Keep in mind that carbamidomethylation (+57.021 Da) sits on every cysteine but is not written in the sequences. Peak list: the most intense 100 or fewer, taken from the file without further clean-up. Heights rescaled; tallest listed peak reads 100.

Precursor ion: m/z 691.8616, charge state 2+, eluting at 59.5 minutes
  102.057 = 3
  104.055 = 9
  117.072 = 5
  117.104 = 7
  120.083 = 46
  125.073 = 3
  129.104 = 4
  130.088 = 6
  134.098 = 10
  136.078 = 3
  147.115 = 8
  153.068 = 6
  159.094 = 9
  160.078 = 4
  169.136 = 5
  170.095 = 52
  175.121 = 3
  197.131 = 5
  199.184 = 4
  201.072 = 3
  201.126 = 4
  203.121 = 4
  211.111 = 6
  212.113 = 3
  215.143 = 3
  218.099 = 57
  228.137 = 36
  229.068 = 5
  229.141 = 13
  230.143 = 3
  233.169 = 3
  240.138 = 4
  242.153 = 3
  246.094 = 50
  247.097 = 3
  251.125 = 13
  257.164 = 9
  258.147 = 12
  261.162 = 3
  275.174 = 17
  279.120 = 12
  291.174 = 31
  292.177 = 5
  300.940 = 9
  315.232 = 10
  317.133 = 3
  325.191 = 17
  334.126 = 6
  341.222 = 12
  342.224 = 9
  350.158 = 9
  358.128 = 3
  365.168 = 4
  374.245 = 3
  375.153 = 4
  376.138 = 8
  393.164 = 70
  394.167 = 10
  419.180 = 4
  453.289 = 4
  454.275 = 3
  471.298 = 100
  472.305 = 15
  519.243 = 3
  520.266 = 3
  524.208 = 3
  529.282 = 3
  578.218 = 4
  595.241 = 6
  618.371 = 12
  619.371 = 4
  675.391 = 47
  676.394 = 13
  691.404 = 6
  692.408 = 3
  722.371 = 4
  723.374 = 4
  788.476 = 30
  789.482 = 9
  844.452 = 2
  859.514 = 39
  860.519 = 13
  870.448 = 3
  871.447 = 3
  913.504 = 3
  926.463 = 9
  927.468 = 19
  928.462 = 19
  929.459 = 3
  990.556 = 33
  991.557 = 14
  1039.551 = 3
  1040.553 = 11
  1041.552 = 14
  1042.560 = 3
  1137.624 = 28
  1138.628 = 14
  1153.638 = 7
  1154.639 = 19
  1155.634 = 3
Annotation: 147.115 = y1; 275.174 = y2; 374.245 = y3; 471.298 = y4; 618.371 = y5; 675.391 = y6; 788.476 = y7; 859.514 = y8; 990.556 = y9; 1137.624 = y10; 246.094 = b2; 393.164 = b3; 524.208 = b4; 595.241 = b5; 129.104 = y1-H2O; 130.088 = y1-NH3; 257.164 = y2-H2O; 258.147 = y2-NH3; 453.289 = y4-H2O; 454.275 = y4-NH3; 229.068 = b2-NH3; 375.153 = b3-H2O; 376.138 = b3-NH3; 578.218 = b5-NH3; 218.099 = a2; 365.168 = a3; 169.136 = internal PV-CO; 197.131 = internal PV; 228.137 = internal VQ; 242.153 = internal ALG; 251.125 = internal MF-CO; 279.120 = internal MF; 325.191 = internal PVQ; 350.158 = internal FMA; 104.055 = Imm-M; 120.083 = Imm-F; 229.141 = internal VQ isotope; 230.143 = internal VQ 2nd isotope; 247.097 = b2 isotope; 394.167 = b3 isotope; 472.305 = y4 isotope; 619.371 = y5 isotope; 676.394 = y6 isotope; 789.482 = y7 isotope; 860.519 = y8 isotope; 991.557 = y9 isotope; 1138.628 = y10 isotope
Best candidate: NMFMALGFPVQK, probability 99%
Error: +14.5 ppm; Intensity explained: 68%; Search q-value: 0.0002; Source protein: Pseudouridine synthase (RAK27_17460, A0AAW9KBC3); Position in protein: 192-203; Protein's organism: Carnobacterium maltaromaticum; Order taken from the database: N1-M2

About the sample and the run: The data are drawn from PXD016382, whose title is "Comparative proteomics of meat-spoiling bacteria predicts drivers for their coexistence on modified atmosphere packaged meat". Protease used: trypsin. Data were collected with HCD fragmentation on Q Exactive HF-X.